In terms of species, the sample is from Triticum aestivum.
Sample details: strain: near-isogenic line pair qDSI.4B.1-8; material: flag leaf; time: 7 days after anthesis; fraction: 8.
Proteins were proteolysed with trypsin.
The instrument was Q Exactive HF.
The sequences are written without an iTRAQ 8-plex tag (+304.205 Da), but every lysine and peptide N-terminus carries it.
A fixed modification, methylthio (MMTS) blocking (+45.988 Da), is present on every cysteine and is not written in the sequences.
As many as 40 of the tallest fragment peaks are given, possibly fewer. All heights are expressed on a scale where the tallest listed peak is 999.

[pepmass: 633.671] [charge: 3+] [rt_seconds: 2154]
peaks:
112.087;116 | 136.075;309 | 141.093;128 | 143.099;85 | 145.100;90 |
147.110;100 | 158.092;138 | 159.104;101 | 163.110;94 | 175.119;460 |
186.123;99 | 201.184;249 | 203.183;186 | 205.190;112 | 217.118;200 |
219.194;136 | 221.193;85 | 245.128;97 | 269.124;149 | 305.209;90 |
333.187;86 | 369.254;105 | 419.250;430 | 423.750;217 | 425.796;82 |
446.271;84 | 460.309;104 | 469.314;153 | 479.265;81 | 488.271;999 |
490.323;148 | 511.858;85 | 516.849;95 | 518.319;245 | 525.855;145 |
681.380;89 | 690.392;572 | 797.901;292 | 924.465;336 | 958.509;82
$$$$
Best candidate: NVYQDERPFISAR
Est. probability: 0.99
Runners-up: none in contention
PTMs: only the fixed ones
Calculated monoisotopic mass: 1897.9953 Da
Intensity explained: 61%
Cleavages seen: 9 of 12
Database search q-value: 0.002
Measured neutral mass: 1897.991 Da
Cleavage: one end was not made by the enzyme
Marked peaks: 112.09 = R-NH3 immonium, 136.08 = Y immonium, 158.09 = y1-NH3, 175.12 = y1, 245.13 = internal PF, 305.21 = whole tag, 333.19 = y3, 419.25 = b1, 423.75 = y7++, 446.27 = y4, 479.27 = y8-H2O++, 488.27 = y8++, 490.32 = a2, 518.32 = b2, 681.38 = b3, 690.39 = y6, 924.47 = b5, 958.51 = y8-NH3